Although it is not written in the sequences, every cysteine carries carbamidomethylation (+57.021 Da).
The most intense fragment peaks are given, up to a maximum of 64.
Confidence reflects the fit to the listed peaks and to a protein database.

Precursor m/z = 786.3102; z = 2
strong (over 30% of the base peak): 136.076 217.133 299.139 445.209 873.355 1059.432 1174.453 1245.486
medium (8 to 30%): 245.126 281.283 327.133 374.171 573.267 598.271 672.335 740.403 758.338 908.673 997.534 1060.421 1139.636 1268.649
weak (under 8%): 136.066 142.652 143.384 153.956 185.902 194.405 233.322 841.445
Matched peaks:
136.076  imm Y
299.139  a2
327.133  b2
758.338  y6
873.355  y7
1059.432  y9
1174.453  y10
1245.486  y11
Proposed peptide: YYADGEDAYSMMR (prob. 90%)
Elemental formula: C67H94N16O24S2; Calculated monoisotopic mass: 1570.6068 Da; Precursor error: -0.6 ppm; Precursor neutral mass: 1570.606 Da; Residues the ladder does not order: G5-E6, A8-R13

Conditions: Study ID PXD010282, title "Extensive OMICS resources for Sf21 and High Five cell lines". The study covers Spodoptera frugiperda and Trichoplusia ni. Conditions of this sample: strain: High Five; material: cells; extract: tryptic peptides, high pH reversed-phase prefractionated; method: MaxQuant Andromeda peak list, HCD FTMS. Proteolytic enzyme: trypsin. These are deconvoluted peaks, so an ion of higher charge, the precursor included, can appear at its 1+ m/z.